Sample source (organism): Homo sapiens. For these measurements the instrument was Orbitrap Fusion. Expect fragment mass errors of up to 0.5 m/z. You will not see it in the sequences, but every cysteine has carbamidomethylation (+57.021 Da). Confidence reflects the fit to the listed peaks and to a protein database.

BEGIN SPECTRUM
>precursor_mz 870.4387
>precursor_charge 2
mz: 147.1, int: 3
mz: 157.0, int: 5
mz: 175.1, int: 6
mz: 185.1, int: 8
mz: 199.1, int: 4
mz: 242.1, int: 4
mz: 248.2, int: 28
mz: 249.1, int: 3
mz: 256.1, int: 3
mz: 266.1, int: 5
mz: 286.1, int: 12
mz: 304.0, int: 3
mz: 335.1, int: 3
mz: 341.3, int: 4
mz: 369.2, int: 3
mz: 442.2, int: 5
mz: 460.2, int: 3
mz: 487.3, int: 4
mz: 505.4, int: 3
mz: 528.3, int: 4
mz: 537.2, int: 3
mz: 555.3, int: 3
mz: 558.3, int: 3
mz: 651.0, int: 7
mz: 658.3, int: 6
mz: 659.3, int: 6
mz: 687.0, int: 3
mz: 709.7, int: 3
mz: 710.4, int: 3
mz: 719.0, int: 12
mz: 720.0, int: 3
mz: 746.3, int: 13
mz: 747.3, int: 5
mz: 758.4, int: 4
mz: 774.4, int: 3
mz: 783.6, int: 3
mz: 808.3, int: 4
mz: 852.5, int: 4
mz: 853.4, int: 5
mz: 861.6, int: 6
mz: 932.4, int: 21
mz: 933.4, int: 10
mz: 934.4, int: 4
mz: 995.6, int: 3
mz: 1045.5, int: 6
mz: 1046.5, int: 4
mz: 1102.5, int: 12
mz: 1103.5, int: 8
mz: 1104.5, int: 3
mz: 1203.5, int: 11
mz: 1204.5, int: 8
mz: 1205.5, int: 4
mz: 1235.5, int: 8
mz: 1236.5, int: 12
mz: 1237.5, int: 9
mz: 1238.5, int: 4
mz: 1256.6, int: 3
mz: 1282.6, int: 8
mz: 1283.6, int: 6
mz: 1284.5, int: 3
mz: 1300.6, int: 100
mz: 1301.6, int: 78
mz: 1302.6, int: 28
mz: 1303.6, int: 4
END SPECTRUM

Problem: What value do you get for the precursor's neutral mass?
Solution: The calculation (m/z − 1.00728) × 2 returns 1738.863 Da.

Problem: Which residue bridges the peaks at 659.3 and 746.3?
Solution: Between the peaks lies a gap of 87.0, matching serine (S), for which the residue mass is 87.0.

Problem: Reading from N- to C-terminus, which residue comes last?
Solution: Arginine [R].

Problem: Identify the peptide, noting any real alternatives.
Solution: SSEK[+8.0142]PTGLWSTASSQR[+10.0083]
Confidence: near certain, 99%

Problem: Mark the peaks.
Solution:
185.1 → y1
487.3 → y4
558.3 → y5
659.3 → y6
746.3 → y7
932.4 → y8
1045.5 → y9
1102.5 → y10
1203.5 → y11
1300.6 → y12
719.0 → y13^2
175.1 → b2
304.0 → b3
537.2 → b5
808.3 → b8
1282.6 → y12-18
157.0 → b2-18
286.1 → b3-18
1235.5 → b12-18
1236.5 → b12-17
147.1 → a2
861.6 → parent-18^2
747.3 → y7 M+1
933.4 → y8 M+1
1046.5 → y9 M+1
1103.5 → y10 M+1
1204.5 → y11 M+1
1237.5 → b12-17 M+1
1301.6 → y12 M+1